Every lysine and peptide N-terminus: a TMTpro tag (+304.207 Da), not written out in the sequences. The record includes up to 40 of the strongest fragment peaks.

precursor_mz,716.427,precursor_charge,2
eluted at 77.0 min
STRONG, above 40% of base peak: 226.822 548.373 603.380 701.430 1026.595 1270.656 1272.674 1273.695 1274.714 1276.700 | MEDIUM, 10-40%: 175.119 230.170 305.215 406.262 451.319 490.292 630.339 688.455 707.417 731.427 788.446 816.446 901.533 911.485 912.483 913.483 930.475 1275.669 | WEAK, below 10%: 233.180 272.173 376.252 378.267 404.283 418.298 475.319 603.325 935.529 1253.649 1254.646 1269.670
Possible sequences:
1. TPLN(deam)GIVGLSR: confident
Mods: deamidation on N4
Calculated monoisotopic mass: 1430.8418 Da
Matched intensity: 28%
Bond coverage: 5 of 10
Precursor neutral mass: 1430.839 Da
Assigned peaks:
  175.119 y1
  701.430 y7
  1026.595 y10
  406.262 b1
  731.427 b4
  788.446 b5
  901.533 b6
  378.267 a1
  475.319 a2
  707.417 prec-H2O^2
  305.215 cleaved tag

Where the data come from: Digestion was done with trypsin. The measurements were made on Orbitrap Fusion Lumos.